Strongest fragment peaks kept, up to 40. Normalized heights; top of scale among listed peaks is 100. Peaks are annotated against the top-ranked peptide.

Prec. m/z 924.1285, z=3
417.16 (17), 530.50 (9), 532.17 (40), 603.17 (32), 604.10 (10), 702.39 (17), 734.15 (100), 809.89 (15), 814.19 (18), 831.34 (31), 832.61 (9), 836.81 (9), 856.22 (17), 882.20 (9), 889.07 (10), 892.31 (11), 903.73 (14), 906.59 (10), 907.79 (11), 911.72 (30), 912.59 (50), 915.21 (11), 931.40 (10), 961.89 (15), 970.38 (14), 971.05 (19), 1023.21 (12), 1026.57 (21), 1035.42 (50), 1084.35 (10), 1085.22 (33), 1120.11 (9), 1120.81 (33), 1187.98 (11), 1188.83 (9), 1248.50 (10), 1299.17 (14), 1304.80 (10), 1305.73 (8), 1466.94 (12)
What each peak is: 417.16 is y(3); 532.17 is y(4); 603.17 is y(5); 604.10 is y(5) iso1; 702.39 is y(6); 734.15 is b(11)^2+; 814.19 is b(12)^2+ or y(7)-NH3; 831.34 is y(7); 906.59 is b(6); 970.38 is b(15)^2+; 1035.42 is b(7) or b(16)^2+; 1084.35 is b(17)^2+; 1120.11 is b(18)^2+; 1304.80 is y(11); 1305.73 is y(11) iso1; 1466.94 is b(11)
Sequence: (tmt)-TLNYGQEFGNLC(cam)TIVEVADQNR
Reliability: very likely
Modified residues: a TMT 6/10/11-plex tag on the N-terminus and carbamidomethylation on C12 | Formula: C116[13C]4H189N32[15N]O40S | Theoretical neutral mass: 2769.3595 Da | Error: +1.5 ppm | Bonds covered: 7 of 21 | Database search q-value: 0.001 | Source protein: 60 ribosomal protein L14 (PAPYR_418, A0ABQ8UZG2) | Location: 14-35 | Taxon: Paratrimastix pyriformis | Measured neutral mass: 2769.364 Da | Termini: one end was not made by the enzyme

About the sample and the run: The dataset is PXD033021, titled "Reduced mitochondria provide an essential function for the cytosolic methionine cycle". In terms of species, the sample is from Paratrimastix pyriformis. Sample conditions: material: cells; tmt channels: differential centrifugation subcellular fractions (LOPIT). enzyme=trypsin. Note that the data were acquired on Orbitrap Fusion with CID fragmentation. Low-resolution MS/MS; allow 0.5 m/z on fragment masses.